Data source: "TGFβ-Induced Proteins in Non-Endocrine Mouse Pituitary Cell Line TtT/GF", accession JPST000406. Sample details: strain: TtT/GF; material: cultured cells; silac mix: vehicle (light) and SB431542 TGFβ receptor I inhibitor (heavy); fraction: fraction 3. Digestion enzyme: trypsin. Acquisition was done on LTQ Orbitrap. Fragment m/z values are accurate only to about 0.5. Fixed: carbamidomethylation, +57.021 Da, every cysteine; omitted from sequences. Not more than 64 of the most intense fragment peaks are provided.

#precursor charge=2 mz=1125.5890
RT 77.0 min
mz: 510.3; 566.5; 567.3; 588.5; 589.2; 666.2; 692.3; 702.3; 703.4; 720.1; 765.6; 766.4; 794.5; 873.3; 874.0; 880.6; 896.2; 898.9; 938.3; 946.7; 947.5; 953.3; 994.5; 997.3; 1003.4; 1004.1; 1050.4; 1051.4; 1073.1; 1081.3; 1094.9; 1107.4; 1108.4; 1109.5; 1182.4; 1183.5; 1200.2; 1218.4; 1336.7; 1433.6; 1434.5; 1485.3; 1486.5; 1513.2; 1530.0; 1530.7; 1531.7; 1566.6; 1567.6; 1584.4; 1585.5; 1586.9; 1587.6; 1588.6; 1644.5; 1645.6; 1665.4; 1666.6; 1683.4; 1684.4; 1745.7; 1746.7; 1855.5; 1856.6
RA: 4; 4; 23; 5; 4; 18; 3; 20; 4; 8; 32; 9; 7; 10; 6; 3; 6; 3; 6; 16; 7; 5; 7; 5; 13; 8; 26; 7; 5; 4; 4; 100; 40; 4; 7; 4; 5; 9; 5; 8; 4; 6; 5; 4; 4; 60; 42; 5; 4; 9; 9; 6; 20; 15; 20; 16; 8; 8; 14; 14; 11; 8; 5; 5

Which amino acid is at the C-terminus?
The residue is lysine (K).

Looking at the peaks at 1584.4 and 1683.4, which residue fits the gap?
The observed gap, 99.0, agrees with the residue mass of valine (V), 99.1.

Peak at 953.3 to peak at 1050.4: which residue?
With a residue mass of 97.1, proline (P) matches the gap of 97.1.

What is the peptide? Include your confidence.
IMLFTGGPPTQGPGMVVGDELK[Label:13C(6)], near certain

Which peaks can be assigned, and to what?
y4	510.3
y5	567.3
y6	666.2
a7	692.3
b7-H2O	702.3
b7-H2O isotope	703.4
b7	720.1
y15++ or y7	765.6
y16++	794.5
y18++	873.3
y19++	946.7
y9	953.3
b10-H2O	997.3
y20++	1003.4
y10	1050.4
y10 isotope	1051.4
y11	1107.4
y11 isotope	1108.4
b12-H2O	1182.4
b12	1200.2
y12-NH3	1218.4
y14	1433.6
y14 isotope	1434.5
y15	1530.7
y15 isotope	1531.7
b16-H2O	1566.6
b16	1584.4
b16 isotope	1585.5
y16	1587.6
y16 isotope	1588.6
y17	1644.5
y17 isotope	1645.6
b17-NH3	1666.6
b17	1683.4
b17 isotope	1684.4
y18	1745.7
y18 isotope	1746.7

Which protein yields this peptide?
Protein transport protein Sec23B (Sec23b, Q9D662), residues 288 to 309.

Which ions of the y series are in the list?
y4, y5, y6, y9, y10, y11, y14, y15, y16, y17, y18, y19 and y20.

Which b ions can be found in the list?
b7, b12, b16 and b17.